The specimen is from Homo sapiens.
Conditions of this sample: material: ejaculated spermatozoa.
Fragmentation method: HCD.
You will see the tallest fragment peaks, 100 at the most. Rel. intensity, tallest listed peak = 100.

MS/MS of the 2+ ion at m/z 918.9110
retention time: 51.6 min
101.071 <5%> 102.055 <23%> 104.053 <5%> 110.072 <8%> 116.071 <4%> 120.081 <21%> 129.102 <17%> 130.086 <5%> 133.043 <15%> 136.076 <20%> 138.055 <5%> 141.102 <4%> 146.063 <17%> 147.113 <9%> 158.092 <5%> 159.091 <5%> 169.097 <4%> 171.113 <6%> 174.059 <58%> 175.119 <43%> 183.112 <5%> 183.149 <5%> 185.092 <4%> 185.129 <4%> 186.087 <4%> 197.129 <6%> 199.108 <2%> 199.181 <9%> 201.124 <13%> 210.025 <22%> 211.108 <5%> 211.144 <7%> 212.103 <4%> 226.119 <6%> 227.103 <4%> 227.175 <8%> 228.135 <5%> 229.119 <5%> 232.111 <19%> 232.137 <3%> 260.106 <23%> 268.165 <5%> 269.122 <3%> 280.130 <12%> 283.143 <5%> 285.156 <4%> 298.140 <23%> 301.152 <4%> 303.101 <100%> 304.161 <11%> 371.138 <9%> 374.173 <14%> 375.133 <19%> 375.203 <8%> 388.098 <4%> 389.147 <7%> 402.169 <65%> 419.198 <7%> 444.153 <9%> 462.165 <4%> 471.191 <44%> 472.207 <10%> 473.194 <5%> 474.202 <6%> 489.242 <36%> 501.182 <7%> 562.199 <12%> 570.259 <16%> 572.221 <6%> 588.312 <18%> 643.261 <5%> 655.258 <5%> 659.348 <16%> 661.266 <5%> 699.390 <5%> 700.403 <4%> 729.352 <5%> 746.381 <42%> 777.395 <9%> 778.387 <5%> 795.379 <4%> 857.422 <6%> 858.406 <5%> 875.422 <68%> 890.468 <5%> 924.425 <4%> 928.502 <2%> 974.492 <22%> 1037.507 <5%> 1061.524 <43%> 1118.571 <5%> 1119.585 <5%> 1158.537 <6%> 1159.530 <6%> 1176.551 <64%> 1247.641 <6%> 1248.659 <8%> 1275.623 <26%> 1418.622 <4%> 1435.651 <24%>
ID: (+42.01)-MEVC(+57.02)VDSVESAVNAER
Estimated confidence: very high, 99%
Calculated mass: 1835.8030 Da
Share of listed intensity explained: 66%
Bonds covered: 15 of 15
Source protein: Copper homeostasis protein cutC homolog (CUTC, Q9NTM9)
Residues: 28-43
Taxon: Homo sapiens
Measured neutral mass: 1835.807 Da
Peak labels: 102.055 [immonium E] | 104.053 [immonium M] | 133.043 [immonium C(cam)] | 146.063 [a_1] | 158.092 [y_1-NH3] | 171.113 [AV internal] | 174.059 [b_1] | 175.119 [y_1] | 186.087 [NA internal] | 201.124 [EV-CO internal] | 211.108 [EV-H2O internal] | 229.119 [EV internal] | 232.111 [VC(+57.02)-CO internal] | 260.106 [VC(+57.02) internal] | 285.156 [AVN internal] | 303.101 [b_2] | 304.161 [y_2] | 371.138 [EVC(+57.02)-H2O internal] | 374.173 [a_3] | 375.133 [C(+57.02)VD internal] | 375.203 [y_3] | 389.147 [EVC(+57.02) internal] | 402.169 [b_3] | 462.165 [C(+57.02)VDS internal] | 474.202 [VC(+57.02)VD internal] | 489.242 [y_4] | 562.199 [b_4] | 588.312 [y_5] | 643.261 [b_5-H2O] | 659.348 [y_6] | 661.266 [b_5] | 729.352 [y_7-NH3] | 746.381 [y_7] | 875.422 [y_8] | 974.492 [y_9] | 1061.524 [y_10] | 1158.537 [y_11-H2O] | 1159.530 [y_11-NH3] | 1176.551 [y_11] | 1275.623 [y_12] | 1418.622 [y_13-NH3] | 1435.651 [y_13]